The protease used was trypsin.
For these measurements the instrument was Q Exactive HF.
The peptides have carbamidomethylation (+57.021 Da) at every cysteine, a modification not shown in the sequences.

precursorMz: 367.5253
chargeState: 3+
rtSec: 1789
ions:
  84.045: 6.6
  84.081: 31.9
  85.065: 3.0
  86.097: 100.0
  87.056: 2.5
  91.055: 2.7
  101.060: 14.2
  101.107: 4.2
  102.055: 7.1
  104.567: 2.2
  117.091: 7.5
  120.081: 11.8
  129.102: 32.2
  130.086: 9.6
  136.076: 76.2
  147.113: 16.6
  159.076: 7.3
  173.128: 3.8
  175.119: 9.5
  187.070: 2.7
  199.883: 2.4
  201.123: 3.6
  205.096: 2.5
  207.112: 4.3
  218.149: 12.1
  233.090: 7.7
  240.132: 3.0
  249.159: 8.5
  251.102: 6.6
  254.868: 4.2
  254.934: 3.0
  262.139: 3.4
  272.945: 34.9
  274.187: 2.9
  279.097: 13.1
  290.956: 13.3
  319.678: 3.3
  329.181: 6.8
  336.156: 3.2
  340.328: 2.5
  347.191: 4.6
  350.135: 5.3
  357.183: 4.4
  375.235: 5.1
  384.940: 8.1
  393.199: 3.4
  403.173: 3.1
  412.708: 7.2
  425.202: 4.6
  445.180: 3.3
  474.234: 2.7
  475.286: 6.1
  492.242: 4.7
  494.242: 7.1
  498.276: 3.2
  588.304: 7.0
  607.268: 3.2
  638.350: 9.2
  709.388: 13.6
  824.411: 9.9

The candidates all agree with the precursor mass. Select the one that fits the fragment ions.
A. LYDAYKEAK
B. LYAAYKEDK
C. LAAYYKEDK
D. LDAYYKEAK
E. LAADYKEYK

LYDAYKEAK, listed as A.

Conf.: 99%
Assigned peaks:
147.113: y1
218.149: y2
347.191: y3
475.286: y4
638.350: y5
319.678: y5++
709.388: y6
824.411: y7
412.708: y7++
494.242: y8++
129.102: y1-H2O
130.086: y1-NH3
201.123: y2-NH3
329.181: y3-H2O
249.159: a2
159.076: DA-CO internal
187.070: DA internal
251.102: YD-CO internal
279.097: YD internal
350.135: YDA internal
492.242: AYKE internal
84.045: imm(E-H2O)
84.081: imm(K-NH3)
86.097: imm(L/I)
101.107: imm(K)
102.055: imm(E)
136.076: imm(Y)